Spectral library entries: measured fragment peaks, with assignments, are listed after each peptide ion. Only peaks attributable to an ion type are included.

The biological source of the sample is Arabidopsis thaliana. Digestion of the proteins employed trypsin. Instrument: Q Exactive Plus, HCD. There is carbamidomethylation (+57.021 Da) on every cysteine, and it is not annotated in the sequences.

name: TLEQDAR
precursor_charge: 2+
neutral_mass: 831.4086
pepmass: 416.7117
mz_values: [101.071, 102.055, 112.087, 129.112, 157.109, 158.092, 159.076, 175.119, 187.072, 187.144, 197.129, 215.139, 229.131, 246.156, 344.155, 355.124, 361.182, 373.138, 472.214, 489.240, 600.276, 618.284, 731.366]
intensity_values: [185, 104, 100, 19, 25, 197, 26, 575, 17, 999, 77, 181, 107, 554, 16, 47, 74, 16, 47, 127, 60, 420, 46]
assignment: ["immonium Q", "immonium E", "immonium R-NH3", "immonium R", "y1-H2O", "y1-NH3", "internal DA-CO", "y1", "internal DA", "a2", "b2-H2O", "b2", "y2-NH3", "y2", "y3-NH3", "internal EQD-H2O", "y3", "internal EQD", "y4-NH3", "y4", "y5-H2O", "y5", "y6"]
Estimated confidence: 99%

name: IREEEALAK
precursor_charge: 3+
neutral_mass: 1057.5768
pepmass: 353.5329
mz_values: [101.108, 102.055, 112.087, 129.102, 130.086, 147.113, 200.139, 201.123, 218.150, 253.166, 270.192, 331.234, 371.240, 399.236, 402.271, 412.219, 415.194, 500.283, 528.278, 544.239, 629.323, 639.310, 657.319, 700.365, 710.344, 728.359]
intensity_values: [51, 411, 39, 999, 564, 843, 116, 70, 605, 357, 146, 195, 94, 129, 172, 155, 77, 197, 322, 86, 129, 45, 212, 82, 39, 101]
assignment: ["immonium K", "immonium E", "immonium R-NH3", "y1-H2O", "y1-NH3", "y1", "y2-H2O", "y2-NH3", "y2", "b2-NH3", "b2", "y3", "a3", "b3", "y4", "b7-H2O++", "internal REE", "a4", "b4", "internal REEE", "a5", "b5-H2O", "b5", "a6", "b6-H2O", "b6"]
Estimated confidence: 99%

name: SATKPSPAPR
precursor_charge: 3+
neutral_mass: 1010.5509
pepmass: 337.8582
mz_values: [112.087, 131.082, 159.076, 175.119, 220.634, 255.145, 272.171, 343.209, 440.263, 527.291, 606.339, 624.346]
intensity_values: [96, 779, 303, 581, 105, 210, 364, 111, 358, 199, 81, 999]
assignment: ["immonium R-NH3", "a2", "b2", "y1", "y4++", "y2-NH3", "y2", "y3", "y4", "y5", "y6-H2O", "y6"]
Estimated confidence: 99%

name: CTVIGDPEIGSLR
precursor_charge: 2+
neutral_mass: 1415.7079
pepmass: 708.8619
mz_values: [133.043, 143.117, 158.092, 171.112, 173.128, 175.119, 183.113, 185.164, 199.107, 201.123, 213.159, 227.102, 234.090, 243.134, 244.074, 262.085, 271.176, 286.139, 288.201, 333.158, 340.187, 343.143, 361.153, 375.234, 386.220, 432.256, 446.243, 474.236, 484.241, 528.315, 545.340, 753.425, 754.413, 771.434, 886.463, 943.482, 1056.568, 1155.640]
intensity_values: [74, 18, 11, 20, 38, 103, 16, 51, 16, 36, 20, 37, 152, 11, 426, 236, 10, 25, 10, 32, 18, 388, 196, 11, 17, 53, 15, 11, 11, 16, 116, 20, 32, 999, 28, 195, 147, 60]
assignment: ["a1", "internal IG-CO", "y1-NH3", "internal IG", "internal TV-CO", "y1", "internal TV-H2O", "internal VI-CO", "internal PE-CO", "internal TV", "internal VI", "internal PE", "a2", "internal EI", "b2-H2O", "b2", "y2-NH3", "internal IGD", "y2", "a3", "internal PEI", "b3-H2O", "b3", "y3", "y7++", "y4", "a4", "b4", "internal PEIGS", "y5-NH3", "y5", "y7-H2O", "y7-NH3", "y7", "y8", "y9", "y10", "y11"]
Estimated confidence: 99%

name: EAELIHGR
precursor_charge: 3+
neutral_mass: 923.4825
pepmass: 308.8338
mz_values: [102.055, 110.071, 112.087, 157.108, 158.092, 173.092, 175.119, 183.076, 185.103, 195.087, 199.180, 201.086, 215.114, 215.139, 223.155, 225.123, 227.175, 232.140, 241.645, 243.133, 251.150, 298.187, 314.171, 351.186, 352.171, 353.702, 362.709, 364.233, 369.198, 465.254, 482.282, 595.366, 706.396]
intensity_values: [365, 657, 48, 20, 69, 186, 400, 147, 947, 92, 167, 126, 54, 292, 39, 44, 19, 713, 227, 67, 92, 65, 20, 14, 115, 190, 18, 18, 999, 26, 403, 93, 30]
assignment: ["a1", "immonium H", "immonium R-NH3", "y1-H2O", "y1-NH3", "a2", "y1", "b2-H2O", "y3++", "internal HG", "internal LI-CO", "b2", "y2-NH3", "internal EL-CO", "internal IH-CO", "internal EL-H2O", "internal LI", "y2", "y4++", "internal EL", "internal IH", "y5++", "internal AEL", "y3-H2O", "y3-NH3", "y6-H2O++", "y6++", "internal LIH", "y3", "y4-NH3", "y4", "y5", "y6-H2O"]
Estimated confidence: 99%

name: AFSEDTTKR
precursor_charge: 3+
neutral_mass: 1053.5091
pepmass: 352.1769
mz_values: [102.055, 112.087, 120.081, 157.108, 158.092, 175.119, 191.118, 253.159, 286.186, 303.210, 310.671, 366.187, 404.261, 418.708, 487.297, 505.310, 602.326, 620.336, 749.377, 836.409]
intensity_values: [71, 49, 999, 19, 77, 433, 252, 26, 25, 36, 33, 49, 27, 51, 21, 146, 28, 272, 63, 39]
assignment: ["immonium E", "immonium R-NH3", "immonium F", "y1-H2O", "y1-NH3", "y1", "a2", "y4++", "y2-NH3", "y2", "y5++", "y6-H2O++", "y3", "y7++", "y4-H2O", "y4", "y5-H2O", "y5", "y6", "y7"]
Estimated confidence: 99%